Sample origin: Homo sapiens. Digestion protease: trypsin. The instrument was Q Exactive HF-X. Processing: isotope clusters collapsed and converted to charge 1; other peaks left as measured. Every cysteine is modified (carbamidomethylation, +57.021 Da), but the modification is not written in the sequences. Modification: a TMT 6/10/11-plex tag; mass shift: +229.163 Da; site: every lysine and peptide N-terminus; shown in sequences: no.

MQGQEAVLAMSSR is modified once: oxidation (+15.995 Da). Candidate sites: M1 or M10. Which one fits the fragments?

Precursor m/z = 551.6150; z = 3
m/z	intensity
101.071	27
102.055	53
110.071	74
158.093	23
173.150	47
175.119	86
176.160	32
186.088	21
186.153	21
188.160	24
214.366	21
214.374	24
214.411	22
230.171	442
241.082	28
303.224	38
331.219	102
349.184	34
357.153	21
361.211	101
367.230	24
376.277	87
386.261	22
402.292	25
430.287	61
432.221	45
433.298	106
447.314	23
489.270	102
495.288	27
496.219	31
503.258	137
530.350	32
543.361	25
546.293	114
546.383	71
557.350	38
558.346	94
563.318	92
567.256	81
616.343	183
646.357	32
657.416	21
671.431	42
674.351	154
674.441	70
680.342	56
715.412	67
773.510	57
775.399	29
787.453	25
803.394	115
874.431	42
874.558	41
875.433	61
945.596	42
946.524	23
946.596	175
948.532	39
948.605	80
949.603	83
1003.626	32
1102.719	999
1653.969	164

ion(s): b3+ at 546.293, b4+ at 674.351 and b5+ at 803.394 | fits: M10 | does not fit: M1. The modification is placed on M10, which gives MQGQEAVLAM(ox)SSR.

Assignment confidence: very high, 99%
Marked peaks: 175.12 is y1+, 349.18 is y3+, 496.22 is y4+, 567.26 is y5+, 680.34 is y6+, 361.21 is b1+, 489.27 is b2+, 546.29 is b3+, 674.35 is b4+, 803.39 is b5+, 874.43 is b6+, 158.09 is y1-NH3+, 432.22 is y4-CH4SO+, 503.26 is y5-CH4SO+, 616.34 is y6-CH4SO+, 715.41 is y7-CH4SO+, 646.36 is a4+, 775.40 is a5+, 101.07 is imm. Q, 102.06 is imm. E, 230.17 is intact tag